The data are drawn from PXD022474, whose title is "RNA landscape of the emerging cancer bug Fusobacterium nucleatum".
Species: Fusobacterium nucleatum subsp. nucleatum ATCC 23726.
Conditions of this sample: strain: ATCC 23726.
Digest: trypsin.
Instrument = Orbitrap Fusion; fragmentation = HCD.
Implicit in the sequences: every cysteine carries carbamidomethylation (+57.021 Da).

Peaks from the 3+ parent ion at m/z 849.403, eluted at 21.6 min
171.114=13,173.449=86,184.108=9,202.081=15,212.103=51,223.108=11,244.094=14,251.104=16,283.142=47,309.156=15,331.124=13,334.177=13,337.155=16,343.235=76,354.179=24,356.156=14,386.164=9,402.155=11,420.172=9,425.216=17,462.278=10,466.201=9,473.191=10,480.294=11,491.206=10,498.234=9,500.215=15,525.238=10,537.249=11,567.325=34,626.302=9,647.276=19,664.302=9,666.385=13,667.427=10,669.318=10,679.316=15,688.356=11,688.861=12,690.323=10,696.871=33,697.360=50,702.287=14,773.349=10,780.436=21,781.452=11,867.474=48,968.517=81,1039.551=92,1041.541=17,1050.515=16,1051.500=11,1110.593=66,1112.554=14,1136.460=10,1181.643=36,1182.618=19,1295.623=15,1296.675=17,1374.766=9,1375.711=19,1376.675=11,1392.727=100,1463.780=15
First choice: GLYSNEAGM[+15.9949]GSAPNAAATSNVSHPVK - confident, 99%
Mods: oxidation on M9 | Molecular formula: C106H168N32O39S | Theoretical neutral mass: 2545.1867 Da | Explained intensity: 65% | Bond coverage: 15 of 25 | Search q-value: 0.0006 | Residues the ladder does not order: G1-L2, S4-E6, A7-S11, P13-N14, P24-K26
Interpreted peaks: b2 171.114, int. PN-CO 184.108, int. SN 202.081, int. PN 212.103, int. YS-CO 223.108, int. NE 244.094, int. YS 251.104, int. APN 283.142, int. SNE 331.124, b3 334.177, y3 343.235, int. APNA 354.179, int. PNAAA 425.216, y4 480.294, y5 567.325, b6-NH3 647.276, b6 664.302, y6 666.385, y14-NH3++ 688.356, y14-NH3++ isotope 688.861, y14++ 696.871, y7 780.436, y8 867.474, y9 968.517, y10 1039.551, y11 1110.593, b12-H2O 1136.460, y12 1181.643, y14-NH3 1375.711, y14 1392.727, y15 1463.780